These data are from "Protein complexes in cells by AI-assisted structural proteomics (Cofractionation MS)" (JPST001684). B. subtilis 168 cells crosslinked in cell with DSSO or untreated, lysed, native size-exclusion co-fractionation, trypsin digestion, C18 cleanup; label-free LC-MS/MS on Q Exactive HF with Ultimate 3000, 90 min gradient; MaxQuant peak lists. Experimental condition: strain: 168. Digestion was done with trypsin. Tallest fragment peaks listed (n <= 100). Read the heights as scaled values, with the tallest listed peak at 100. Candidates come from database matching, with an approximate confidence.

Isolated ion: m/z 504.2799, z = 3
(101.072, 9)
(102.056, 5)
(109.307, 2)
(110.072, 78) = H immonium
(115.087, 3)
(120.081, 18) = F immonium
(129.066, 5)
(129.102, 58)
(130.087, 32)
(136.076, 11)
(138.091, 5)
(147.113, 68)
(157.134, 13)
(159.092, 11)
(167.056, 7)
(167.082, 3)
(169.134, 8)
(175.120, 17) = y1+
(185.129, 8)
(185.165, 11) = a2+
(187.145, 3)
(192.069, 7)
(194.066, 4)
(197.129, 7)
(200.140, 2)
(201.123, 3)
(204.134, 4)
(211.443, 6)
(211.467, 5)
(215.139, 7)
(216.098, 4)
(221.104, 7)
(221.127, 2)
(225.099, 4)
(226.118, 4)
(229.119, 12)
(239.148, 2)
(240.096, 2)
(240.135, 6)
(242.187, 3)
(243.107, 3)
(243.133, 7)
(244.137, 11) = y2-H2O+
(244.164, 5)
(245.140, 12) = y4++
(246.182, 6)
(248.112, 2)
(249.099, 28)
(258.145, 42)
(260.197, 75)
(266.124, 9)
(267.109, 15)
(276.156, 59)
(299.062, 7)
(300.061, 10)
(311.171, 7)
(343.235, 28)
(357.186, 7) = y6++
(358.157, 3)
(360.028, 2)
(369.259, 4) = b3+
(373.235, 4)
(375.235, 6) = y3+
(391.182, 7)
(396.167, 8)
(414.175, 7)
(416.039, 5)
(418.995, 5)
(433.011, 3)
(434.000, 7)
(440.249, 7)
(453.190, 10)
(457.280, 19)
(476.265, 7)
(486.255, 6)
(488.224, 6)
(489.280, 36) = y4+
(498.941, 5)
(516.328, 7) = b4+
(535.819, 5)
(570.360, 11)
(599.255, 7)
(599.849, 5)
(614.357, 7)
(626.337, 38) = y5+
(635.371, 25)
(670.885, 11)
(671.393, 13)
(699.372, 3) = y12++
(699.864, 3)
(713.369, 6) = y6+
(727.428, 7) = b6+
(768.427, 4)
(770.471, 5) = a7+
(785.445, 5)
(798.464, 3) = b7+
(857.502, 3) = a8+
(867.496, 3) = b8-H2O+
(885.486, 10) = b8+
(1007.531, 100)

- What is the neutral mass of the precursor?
  A neutral mass of 1509.818 Da follows from (m/z − 1.00728) × 3.

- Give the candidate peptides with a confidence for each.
  - LVRFPNASHNLSR (firm, 99%)

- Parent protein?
  Uncharacterized peptidase YuxL (yuxL, P39839), residues 623 to 635.

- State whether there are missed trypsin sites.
  1 found, after R3.